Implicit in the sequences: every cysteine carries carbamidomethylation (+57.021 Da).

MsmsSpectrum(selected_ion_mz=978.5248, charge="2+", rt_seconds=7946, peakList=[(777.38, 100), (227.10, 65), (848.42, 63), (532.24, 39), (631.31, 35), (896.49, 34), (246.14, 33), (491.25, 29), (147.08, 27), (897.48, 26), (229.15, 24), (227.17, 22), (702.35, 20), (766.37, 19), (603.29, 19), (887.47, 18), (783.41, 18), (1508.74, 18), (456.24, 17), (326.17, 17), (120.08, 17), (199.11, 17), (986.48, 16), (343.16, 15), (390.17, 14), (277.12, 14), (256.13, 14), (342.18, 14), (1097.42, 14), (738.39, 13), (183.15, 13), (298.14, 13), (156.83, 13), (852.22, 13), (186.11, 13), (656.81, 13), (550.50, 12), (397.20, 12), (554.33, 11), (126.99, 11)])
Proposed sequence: INNVIDNLIVAPGTFEVQ
Estimated probability: 90%
Error: -0.7 ppm
Matched intensity: 43%
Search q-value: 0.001
From protein: Interleukin enhancer-binding factor 2 (ILF2, Q12905)
Taxon: Homo sapiens
Measured neutral mass: 1955.035 Da
Specificity: one end was not made by the enzyme
Residues whose order the peaks leave open: I1-N3, V4-I5, D6-N7, I9-V10, P12-E16
Interpreted peaks: 147.08 [y1 +Q], 246.14 [y2 +V], 777.38 [y7], 848.42 [y8 +A], 342.18 [b3 +INN], 554.33 [b5 +VI], 783.41 [b7 +DN], 896.49 [b8 +L], 766.37 [b7-NH3], 343.16 [internal IDN], 532.24 [internal PGTFE], 120.08 [imm. F]

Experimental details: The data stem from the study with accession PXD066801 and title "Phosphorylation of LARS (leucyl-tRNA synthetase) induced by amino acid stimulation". Biological source: Homo sapiens. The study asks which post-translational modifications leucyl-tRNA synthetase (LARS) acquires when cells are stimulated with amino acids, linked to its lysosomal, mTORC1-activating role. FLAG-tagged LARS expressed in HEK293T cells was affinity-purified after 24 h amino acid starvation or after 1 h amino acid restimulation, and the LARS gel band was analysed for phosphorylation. Conditions of this sample: strain: HEK293T; material: cells; genotype: overexpression of FLAG-tagged LARS; extract: anti-FLAG affinity purification, in-gel digest of LARS band. The peptides come from proteins digested with trypsin. Run on Orbitrap Eclipse.